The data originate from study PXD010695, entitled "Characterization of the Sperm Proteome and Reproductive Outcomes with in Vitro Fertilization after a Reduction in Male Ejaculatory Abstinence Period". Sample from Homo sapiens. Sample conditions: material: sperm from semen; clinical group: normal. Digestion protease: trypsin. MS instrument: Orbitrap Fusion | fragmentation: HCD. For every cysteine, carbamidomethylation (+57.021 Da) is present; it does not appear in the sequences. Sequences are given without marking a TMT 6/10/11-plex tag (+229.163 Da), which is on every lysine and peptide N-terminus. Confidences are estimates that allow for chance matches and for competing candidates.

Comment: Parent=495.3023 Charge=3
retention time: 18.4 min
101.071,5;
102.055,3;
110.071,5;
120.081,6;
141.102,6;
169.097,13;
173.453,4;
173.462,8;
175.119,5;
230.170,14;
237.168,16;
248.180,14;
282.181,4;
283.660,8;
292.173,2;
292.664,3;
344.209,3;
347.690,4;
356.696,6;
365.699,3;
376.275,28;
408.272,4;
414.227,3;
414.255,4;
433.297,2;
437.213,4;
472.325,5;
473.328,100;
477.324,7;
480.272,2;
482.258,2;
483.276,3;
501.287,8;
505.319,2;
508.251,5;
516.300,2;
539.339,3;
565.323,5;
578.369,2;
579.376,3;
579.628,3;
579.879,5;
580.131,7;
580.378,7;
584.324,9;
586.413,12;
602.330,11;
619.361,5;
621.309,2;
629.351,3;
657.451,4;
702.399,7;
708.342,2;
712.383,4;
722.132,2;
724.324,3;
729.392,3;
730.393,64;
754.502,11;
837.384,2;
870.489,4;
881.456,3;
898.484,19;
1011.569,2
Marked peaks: 376.275 is y1 | 473.328 is y2 | 237.168 is y2^2+ | 586.413 is y3 | 657.451 is y4 | 754.502 is y5 | 414.255 is b2 | 501.287 is b3 | 602.330 is b4 | 730.393 is b5 | 898.484 is b7 | 1011.569 is b8 | 483.276 is b3-H2O | 584.324 is b4-H2O | 712.383 is b5-H2O | 881.456 is b7-NH3 | 702.399 is a5 | 870.489 is a7 | 141.102 is int PA-CO | 169.097 is int PA | 282.181 is int PAL | 101.071 is imm(Q) | 230.170 is whole tag
Candidate: PSSTQPALPK, probability 0.99
Molecular formula: C61[13C]8H116N14[15N]2O19 | Monoisotopic mass: 1482.8812 Da | Mass error: +2.6 ppm | Share of listed intensity explained: 67% | Bonds covered: 8 of 9 | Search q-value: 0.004 | Protein's organism: Homo sapiens